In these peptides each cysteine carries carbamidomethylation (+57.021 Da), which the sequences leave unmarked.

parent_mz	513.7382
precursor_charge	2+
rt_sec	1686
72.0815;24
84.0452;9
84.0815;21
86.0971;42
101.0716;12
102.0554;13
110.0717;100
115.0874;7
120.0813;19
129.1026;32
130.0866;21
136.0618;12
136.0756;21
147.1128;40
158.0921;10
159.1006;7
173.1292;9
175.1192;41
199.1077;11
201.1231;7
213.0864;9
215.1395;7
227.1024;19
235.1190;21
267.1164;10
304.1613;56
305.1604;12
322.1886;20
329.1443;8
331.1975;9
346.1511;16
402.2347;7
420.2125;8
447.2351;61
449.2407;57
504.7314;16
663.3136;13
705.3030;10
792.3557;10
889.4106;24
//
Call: HPEIMDER
Match confidence: secure, 99%
Other contenders: none close
Calculated monoisotopic mass: 1025.4600 Da
Precursor error: +1.8 ppm
Intensity explained: 48%
Bonds covered: 5 of 7
From protein: NADH dehydrogenase [ubiquinone] 1 beta subcomplex subunit 10 (ndub-10, Q93831)
Position in protein: 172-179
Peak annotations: Imm-E-H2O = 84.0452, Imm-L/I = 86.0971, Imm-E = 102.0554, Imm-H = 110.0717, y1-NH3 = 158.0921, y1 = 175.1192, PE-CO internal = 199.1077, PE internal = 227.1024, b2 = 235.1190, y2 = 304.1613, b3-H2O = 346.1511, precursor-H2O++ = 504.7314, y5 = 663.3136, b6-H2O = 705.3030, y6 = 792.3557, y7 = 889.4106

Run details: Species listed for the study: Caenorhabditis elegans and Homo sapiens. The digest was prepared with trypsin. Which instrument and fragmentation? Q Exactive HF and HCD.